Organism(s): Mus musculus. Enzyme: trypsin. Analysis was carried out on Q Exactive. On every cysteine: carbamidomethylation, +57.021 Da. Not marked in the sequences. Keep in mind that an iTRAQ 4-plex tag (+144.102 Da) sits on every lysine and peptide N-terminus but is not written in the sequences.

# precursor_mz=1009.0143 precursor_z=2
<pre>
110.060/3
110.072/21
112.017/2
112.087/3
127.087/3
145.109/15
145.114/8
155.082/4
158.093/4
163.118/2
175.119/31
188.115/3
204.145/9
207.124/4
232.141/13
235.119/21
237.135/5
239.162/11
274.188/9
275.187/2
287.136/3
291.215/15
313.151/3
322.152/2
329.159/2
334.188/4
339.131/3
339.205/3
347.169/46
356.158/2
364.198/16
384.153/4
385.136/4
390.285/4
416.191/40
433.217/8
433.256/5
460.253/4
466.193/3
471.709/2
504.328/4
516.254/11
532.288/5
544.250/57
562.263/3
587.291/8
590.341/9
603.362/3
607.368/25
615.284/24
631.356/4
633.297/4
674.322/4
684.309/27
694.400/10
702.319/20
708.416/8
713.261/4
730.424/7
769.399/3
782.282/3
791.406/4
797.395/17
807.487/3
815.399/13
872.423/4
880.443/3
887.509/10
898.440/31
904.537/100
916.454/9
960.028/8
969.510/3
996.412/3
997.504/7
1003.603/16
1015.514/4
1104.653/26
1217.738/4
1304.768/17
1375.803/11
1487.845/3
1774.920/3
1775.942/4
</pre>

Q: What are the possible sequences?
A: SDS(ph)QASLTVPLSPHVVR, probability 99%

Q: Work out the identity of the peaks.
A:
imm(H): 110.072
imm(R-NH3): 112.087
intact tag: 145.109
y1-NH3: 158.093
y1: 175.119
a1: 204.145
int. PH-CO: 207.124
b1: 232.141
int. PH: 235.119
int. HV: 237.135
y2: 274.188
int. QAS: 287.136
int. SPH: 322.152
b2-H2O: 329.159
int. PHV: 334.188
b2: 347.169
b3-H3PO4: 416.191
int. PHVV: 433.256
int. PLSPH: 532.288
b4-H3PO4: 544.250
y5-NH3: 590.341
y5: 607.368
b5-H3PO4: 615.284
int. PLSPHV: 631.356
y6: 694.400
b6-H3PO4: 702.319
b5: 713.261
b6-H2O: 782.282
y7: 807.487
b7-H3PO4: 815.399
b15++: 872.423
y8-NH3: 887.509
y8: 904.537
b8-H3PO4: 916.454
parent-H3PO4++: 960.028
b8-H2O: 996.412
y9: 1003.603
b9-H3PO4: 1015.514
y10: 1104.653
y11: 1217.738
y12: 1304.768
y13: 1375.803